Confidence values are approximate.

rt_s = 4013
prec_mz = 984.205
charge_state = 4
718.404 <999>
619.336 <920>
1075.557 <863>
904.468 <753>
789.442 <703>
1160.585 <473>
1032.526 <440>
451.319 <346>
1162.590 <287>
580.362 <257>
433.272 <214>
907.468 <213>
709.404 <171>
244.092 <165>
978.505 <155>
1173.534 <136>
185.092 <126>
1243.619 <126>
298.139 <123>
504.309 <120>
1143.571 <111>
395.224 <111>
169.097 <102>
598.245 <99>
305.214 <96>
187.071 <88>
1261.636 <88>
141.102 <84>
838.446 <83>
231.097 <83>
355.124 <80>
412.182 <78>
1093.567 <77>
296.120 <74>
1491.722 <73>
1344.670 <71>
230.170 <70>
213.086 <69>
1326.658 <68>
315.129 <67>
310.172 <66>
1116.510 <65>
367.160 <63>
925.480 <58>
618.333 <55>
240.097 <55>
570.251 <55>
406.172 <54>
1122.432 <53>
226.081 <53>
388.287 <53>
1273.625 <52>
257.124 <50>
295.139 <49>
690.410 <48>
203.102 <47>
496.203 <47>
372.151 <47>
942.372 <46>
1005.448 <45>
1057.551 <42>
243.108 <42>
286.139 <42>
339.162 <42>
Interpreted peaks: [(451.319, "y1"), (580.362, "y2"), (709.404, "y3"), (838.446, "y4"), (1005.448, "y5"), (1173.534, "y7"), (433.272, "b1"), (504.309, "b2"), (619.336, "b3"), (718.404, "b4"), (789.442, "b5"), (904.468, "b6"), (1032.526, "b7"), (1160.585, "b8"), (1261.636, "b9"), (1491.722, "b11"), (907.468, "y5-98"), (978.505, "y6-98"), (1075.557, "y7-98"), (1162.590, "y8-98"), (1116.510, "y18-98(2+)"), (1243.619, "b9-18"), (1344.670, "b10-18"), (690.410, "a4"), (141.102, "PA-28 internal"), (169.097, "PA internal"), (185.092, "SP internal"), (187.071, "AD internal"), (203.102, "TT internal"), (213.086, "TE-18 internal"), (231.097, "TE internal"), (243.108, "NQ internal"), (244.092, "DQ internal"), (257.124, "QQ internal"), (286.139, "ADV internal"), (298.139, "PAE internal"), (315.129, "ADQ internal"), (372.151, "DQQ internal"), (412.182, "PAEN internal"), (598.245, "PAENGE internal"), (305.214, "cleaved tag")]
Leading candidate: (+304.21)-QADVADQQTTELPAENGETENQSPAS(+79.97)EEEK(+304.21)
Match confidence: 0.99
Mods: a TMTpro tag on the N-terminus, phosphorylation on S26 and a TMTpro tag on K30
Formula: C146[13C]14H256N39[15N]4O69P
Theoretical neutral mass: 3932.7934 Da
Matched intensity: 86%
Bonds covered: 16 of 29
From protein: Non-histone chromosomal protein HMG-14 (Hmgn1, P18608)
Residues: 62-91

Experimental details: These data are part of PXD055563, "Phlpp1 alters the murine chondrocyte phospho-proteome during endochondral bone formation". Sample: Mus musculus. Proteolysis was carried out with trypsin. Acquisition was done on Orbitrap Fusion Lumos.